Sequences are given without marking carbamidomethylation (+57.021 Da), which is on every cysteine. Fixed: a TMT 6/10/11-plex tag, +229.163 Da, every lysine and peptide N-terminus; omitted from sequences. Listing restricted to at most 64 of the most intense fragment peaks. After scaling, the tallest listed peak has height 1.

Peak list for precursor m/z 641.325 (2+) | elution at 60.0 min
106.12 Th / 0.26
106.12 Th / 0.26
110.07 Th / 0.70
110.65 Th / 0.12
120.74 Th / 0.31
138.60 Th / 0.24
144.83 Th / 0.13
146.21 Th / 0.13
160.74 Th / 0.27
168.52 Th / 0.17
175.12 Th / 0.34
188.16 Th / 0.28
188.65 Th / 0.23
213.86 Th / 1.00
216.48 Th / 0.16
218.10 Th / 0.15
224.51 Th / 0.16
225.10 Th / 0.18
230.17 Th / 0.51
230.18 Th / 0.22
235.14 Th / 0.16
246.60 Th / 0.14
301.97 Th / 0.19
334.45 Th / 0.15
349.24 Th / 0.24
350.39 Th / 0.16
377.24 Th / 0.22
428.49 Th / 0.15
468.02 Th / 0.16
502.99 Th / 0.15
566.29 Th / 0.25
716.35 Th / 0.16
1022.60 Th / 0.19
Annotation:
| m/z | ion |
|---|---|
| 175.12 | y1 |
| 566.29 | y4 |
| 377.24 | b1 |
| 716.35 | b4 |
| 349.24 | a1 |
| 110.07 | immonium H |
| 230.17 | tag ion |
Possible sequences:
1) FHSDEYVR: 90%
Chemical formula: C55[13C]4H85N14[15N]O17; Calculated mass: 1280.6352 Da; Share of listed intensity explained: 30%; Bond coverage: 3 of 7; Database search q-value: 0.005

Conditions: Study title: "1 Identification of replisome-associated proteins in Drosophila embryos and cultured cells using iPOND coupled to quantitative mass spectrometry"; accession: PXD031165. Species sampled: Drosophila melanogaster. Experimental condition: material: whole embryos; time: 3-5 h after egg laying (post-MZT); extract: iPOND streptavidin pull-down of EdU-labelled nascent chromatin; multiplexed conditions: EdU pulse and thymidine chase replicates. Digestion enzyme: trypsin. The technique used to fragment the peptides was HCD.